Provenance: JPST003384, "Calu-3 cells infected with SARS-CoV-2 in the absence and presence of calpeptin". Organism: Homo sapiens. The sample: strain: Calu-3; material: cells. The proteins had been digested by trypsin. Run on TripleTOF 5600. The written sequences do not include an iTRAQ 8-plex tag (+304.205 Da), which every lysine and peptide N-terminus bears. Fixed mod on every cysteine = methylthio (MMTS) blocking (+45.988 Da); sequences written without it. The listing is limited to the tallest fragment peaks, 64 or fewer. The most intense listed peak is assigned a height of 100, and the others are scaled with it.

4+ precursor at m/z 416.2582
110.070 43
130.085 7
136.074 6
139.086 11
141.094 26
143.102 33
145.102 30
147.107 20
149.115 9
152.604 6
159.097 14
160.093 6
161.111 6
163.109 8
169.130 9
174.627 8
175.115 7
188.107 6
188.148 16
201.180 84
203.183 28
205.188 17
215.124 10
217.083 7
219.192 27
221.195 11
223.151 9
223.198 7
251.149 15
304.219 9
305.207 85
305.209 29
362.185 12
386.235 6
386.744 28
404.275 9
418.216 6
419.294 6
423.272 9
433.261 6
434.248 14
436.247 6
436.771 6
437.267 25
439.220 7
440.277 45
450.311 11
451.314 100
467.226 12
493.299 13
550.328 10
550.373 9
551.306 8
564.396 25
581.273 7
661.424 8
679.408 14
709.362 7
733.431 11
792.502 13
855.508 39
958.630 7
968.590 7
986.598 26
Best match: VSELHLEVK (0.95)
Modified residues: only the fixed ones | Calculated monoisotopic mass: 1660.9973 Da | Mass error: +3.8 ppm | Source protein: Protein kinase C and casein kinase substrate in neurons protein 2 (PACSIN2, Q9UNF0) | Location: 93-101 | Observed mass: 1661.004 Da | Stretches of unproven order: S2-L4, L6-V8
Explained peaks:
110.070 43 imm H
130.085 7 ?
136.074 6 ?
139.086 11 ?
141.094 26 ?
143.102 33 ?
145.102 30 ?
147.107 20 ?
149.115 9 ?
152.604 6 ?
159.097 14 ?
160.093 6 ?
161.111 6 ?
163.109 8 ?
169.130 9 ?
174.627 8 ?
175.115 7 ?
188.107 6 ?
188.148 16 ?
201.180 84 ?
203.183 28 ?
205.188 17 ?
215.124 10 ?
217.083 7 ?
219.192 27 ?
221.195 11 ?
223.151 9 ?
223.198 7 ?
251.149 15 ?
304.219 9 ?
305.207 85 ?
305.209 29 ?
362.185 12 ?
386.235 6 ?
386.744 28 ?
404.275 9 b1
418.216 6 ?
419.294 6 ?
423.272 9 ?
433.261 6 ?
434.248 14 ?
436.247 6 ?
436.771 6 ?
437.267 25 ?
439.220 7 ?
440.277 45 ?
450.311 11 ?
451.314 100 y1
467.226 12 ?
493.299 13 ?
550.328 10 ?
550.373 9 ?
551.306 8 ?
564.396 25 ?
581.273 7 ?
661.424 8 y3-H2O
679.408 14 ?
709.362 7 ?
733.431 11 b4
792.502 13 y4
855.508 39 ?
958.630 7 ?
968.590 7 ?
986.598 26 ?